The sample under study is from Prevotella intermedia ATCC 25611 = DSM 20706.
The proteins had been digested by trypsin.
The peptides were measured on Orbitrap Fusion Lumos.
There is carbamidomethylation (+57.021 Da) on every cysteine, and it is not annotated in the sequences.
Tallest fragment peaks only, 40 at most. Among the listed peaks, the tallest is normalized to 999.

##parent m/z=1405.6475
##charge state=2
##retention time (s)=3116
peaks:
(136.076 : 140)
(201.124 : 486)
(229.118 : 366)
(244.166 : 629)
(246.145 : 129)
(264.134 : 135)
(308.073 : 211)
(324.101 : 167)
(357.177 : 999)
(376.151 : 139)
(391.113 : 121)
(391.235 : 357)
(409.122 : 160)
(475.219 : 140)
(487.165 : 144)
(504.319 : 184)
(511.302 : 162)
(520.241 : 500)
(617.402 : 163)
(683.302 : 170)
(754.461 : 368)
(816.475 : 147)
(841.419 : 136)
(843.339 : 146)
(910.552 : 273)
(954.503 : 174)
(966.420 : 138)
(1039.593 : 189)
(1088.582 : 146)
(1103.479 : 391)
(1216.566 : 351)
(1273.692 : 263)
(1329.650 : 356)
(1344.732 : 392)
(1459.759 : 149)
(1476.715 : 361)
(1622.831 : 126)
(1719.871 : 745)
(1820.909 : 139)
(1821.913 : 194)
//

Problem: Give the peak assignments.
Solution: 244.166 y2 +PK | 391.235 y3 +F | 504.319 y4 +L | 617.402 y5 +I | 754.461 y6 +H | 910.552 y8 +GV | 1039.593 y9 +E | 1273.692 y11 +SF | 1344.732 y12 +A | 1459.759 y13 +D | 1622.831 y14 +Y | 1719.871 y15 +P | 1820.909 y16 +T | 229.118 b2 +DL | 357.177 b3 +Q | 520.241 b4 +Y | 683.302 b5 +Y | 843.339 b6 +C | 201.124 a2 | 308.073 int(CM[+15.9949]) | 324.101 int(YC) | 376.151 int(PYD) | 391.113 int(CM[+15.9949]T-18) | 409.122 int(CM[+15.9949]T) | 487.165 int(YYC) | 511.302 int(HILF) | 136.076 Imm-Y | 1821.913 y16 13C

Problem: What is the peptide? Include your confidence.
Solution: DLQYYCM[+15.9949]TPYDASFEGVHILFPK
Certainty: near certain

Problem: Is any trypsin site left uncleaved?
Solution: The peptide contains none.

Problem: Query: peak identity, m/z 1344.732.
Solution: m/z 1344.732 corresponds to y12, i.e. the last 12 residues (ASFEGVHILFPK), charge 1+.

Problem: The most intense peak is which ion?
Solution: Identity of m/z 357.177: b3 - the first 3 residues (DLQ), charge 1+.

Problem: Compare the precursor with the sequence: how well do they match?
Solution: That is an error of +1.3 ppm, since the calculated m/z is 1405.6457.